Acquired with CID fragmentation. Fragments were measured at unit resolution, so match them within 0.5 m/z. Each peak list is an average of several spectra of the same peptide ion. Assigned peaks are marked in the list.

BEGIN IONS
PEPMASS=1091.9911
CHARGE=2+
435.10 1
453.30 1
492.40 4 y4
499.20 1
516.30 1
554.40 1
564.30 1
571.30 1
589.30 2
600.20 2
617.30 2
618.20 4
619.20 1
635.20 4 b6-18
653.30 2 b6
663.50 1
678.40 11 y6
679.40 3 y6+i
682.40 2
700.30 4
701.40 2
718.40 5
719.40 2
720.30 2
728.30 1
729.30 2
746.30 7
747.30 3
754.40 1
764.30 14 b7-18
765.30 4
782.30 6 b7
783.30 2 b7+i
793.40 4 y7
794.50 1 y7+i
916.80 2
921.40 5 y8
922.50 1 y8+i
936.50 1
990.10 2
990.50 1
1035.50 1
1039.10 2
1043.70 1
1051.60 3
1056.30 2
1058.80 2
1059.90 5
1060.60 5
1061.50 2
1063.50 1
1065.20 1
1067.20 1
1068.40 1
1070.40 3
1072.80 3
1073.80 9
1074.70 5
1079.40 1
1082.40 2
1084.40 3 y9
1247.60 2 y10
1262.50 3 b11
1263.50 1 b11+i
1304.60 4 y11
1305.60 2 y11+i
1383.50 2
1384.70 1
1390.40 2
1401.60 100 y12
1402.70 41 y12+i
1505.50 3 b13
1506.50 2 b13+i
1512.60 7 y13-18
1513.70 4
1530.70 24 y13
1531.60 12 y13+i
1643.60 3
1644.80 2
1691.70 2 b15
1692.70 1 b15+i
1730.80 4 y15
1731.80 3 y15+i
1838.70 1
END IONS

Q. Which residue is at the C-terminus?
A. Arginine, i.e. R.

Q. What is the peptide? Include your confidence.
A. GM(ox)FTSIEPGYYQDGEFGIR, very high

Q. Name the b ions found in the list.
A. b6, b7, b11, b13 and b15.

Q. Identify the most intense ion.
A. The signal at m/z 1401.60 is annotated y12: the last 12 residues (PGYYQDGEFGIR), charge 1+.

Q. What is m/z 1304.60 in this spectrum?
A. What appears at m/z 1304.60 is y11, namely the last 11 residues (GYYQDGEFGIR), charge 1+.